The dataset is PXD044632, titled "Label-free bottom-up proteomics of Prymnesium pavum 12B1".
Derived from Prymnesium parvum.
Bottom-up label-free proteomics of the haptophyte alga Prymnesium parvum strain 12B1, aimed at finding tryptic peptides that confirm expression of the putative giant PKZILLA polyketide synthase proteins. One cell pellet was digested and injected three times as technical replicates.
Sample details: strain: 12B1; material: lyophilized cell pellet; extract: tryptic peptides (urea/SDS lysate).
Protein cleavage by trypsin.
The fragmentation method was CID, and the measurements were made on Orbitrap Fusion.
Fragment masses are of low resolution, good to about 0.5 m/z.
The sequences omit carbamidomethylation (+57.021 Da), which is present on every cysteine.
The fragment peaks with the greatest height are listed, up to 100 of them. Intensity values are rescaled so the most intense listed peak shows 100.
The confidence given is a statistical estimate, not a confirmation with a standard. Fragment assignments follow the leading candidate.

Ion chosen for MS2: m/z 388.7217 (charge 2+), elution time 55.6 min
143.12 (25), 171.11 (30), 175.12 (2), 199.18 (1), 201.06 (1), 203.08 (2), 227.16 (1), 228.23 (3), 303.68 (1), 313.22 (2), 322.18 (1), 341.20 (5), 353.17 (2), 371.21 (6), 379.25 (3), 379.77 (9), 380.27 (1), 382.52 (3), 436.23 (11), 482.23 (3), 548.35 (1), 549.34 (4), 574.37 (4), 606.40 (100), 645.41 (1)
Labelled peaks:
* 175.12 = y1
* 322.18 = y2
* 436.23 = y3
* 549.34 = y4
* 606.40 = y5
* 353.17 = y6^2+
* 171.11 = b2
* 228.23 = b3
* 341.20 = b4
* 143.12 = a2
* 313.22 = a4
* 574.37 = a6
* 379.77 = precursor-18^2+
Proposed sequence: AVGLNFR
Match probability: 99%
Precursor error: -6.7 ppm | Cleavages seen: 6 of 6